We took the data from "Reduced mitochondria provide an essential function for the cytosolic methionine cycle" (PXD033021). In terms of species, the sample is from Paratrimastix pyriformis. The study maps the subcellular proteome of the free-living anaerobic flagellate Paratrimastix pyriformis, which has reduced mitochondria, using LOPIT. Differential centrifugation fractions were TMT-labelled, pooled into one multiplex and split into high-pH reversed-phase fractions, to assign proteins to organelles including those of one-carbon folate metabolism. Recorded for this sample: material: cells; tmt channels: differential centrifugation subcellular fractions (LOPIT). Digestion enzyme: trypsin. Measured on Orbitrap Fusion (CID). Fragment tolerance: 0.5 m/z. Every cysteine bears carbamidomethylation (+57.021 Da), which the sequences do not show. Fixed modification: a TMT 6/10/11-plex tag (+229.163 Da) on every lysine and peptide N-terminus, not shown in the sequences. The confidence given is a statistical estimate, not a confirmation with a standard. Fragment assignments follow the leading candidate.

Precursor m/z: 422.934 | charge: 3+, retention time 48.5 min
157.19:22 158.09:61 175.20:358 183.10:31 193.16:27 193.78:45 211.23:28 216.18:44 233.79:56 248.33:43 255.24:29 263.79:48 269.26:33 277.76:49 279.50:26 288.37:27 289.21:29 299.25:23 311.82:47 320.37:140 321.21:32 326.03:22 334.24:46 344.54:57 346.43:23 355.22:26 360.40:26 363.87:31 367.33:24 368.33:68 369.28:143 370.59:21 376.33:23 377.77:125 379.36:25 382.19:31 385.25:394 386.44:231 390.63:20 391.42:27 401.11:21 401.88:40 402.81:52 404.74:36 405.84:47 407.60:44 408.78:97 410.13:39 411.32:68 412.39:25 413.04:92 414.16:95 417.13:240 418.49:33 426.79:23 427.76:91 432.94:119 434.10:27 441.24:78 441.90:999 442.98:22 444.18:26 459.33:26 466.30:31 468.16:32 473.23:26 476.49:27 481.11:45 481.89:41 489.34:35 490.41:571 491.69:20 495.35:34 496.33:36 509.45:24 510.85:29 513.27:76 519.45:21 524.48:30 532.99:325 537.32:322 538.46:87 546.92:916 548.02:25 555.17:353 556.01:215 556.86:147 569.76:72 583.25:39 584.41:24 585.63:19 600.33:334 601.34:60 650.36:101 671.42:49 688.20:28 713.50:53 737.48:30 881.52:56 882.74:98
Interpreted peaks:
- y1 +R, 175.20
- y3 +PL, 385.25
- y5 +SQ, 600.33
- y6 +I, 713.50
- y8 +PA, 881.52
- b5++, 377.77
- b6 +Q, 882.74
- b7++ +P, 490.41
- b8++ +L, 546.92
- prec-H2O+++, 417.13
- y5 M+1, 601.34
Top hit: RPAISQPLR
Probability correct: 0.99
Alternatives: none close
PTMs: only the fixed ones
Elemental formula: C53[13C]4H100N17[15N]O14
Taxon: Paratrimastix pyriformis
Neutral mass: 1265.780 Da
Order taken from the database: P2-A3